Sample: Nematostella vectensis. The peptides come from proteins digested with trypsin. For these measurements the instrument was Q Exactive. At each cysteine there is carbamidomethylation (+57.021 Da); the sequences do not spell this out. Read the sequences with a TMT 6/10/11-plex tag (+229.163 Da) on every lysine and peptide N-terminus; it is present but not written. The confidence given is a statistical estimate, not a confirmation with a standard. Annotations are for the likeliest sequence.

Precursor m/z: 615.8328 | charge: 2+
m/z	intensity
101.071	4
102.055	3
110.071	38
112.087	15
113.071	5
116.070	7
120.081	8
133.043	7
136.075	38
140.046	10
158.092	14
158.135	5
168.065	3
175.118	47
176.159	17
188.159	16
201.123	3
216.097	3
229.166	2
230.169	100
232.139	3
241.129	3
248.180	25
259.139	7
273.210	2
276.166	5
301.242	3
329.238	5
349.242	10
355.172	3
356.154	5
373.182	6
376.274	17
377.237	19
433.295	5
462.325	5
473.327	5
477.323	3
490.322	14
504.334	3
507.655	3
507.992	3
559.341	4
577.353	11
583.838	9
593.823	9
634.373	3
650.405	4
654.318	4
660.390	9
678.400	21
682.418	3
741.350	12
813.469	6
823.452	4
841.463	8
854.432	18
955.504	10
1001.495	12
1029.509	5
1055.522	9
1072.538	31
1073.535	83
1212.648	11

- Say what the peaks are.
  175.118 (y1 +R) | 276.166 (y2 +T) | 654.318 (y5 +TYN) | 741.350 (y6 +S) | 854.432 (y7 +I) | 377.237 (b1 +F) | 490.322 (b2 +I) | 577.353 (b3 +S) | 678.400 (b4 +T) | 841.463 (b5 +Y) | 955.504 (b6 +N) | 158.092 (y1-NH3) | 259.139 (y2-NH3) | 373.182 (y3-NH3) | 559.341 (b3-H2O) | 660.390 (b4-H2O) | 823.452 (b5-H2O) | 349.242 (a1) | 462.325 (a2) | 650.405 (a4) | 813.469 (a5) | 112.087 (R-NH3 immonium) | 120.081 (F immonium) | 136.075 (Y immonium) | 230.169 (intact tag)

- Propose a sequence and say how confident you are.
  FISTYNTR, probability 99%

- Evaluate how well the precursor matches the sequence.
  The calculated m/z comes out at 615.8376, for an error of -7.9 ppm.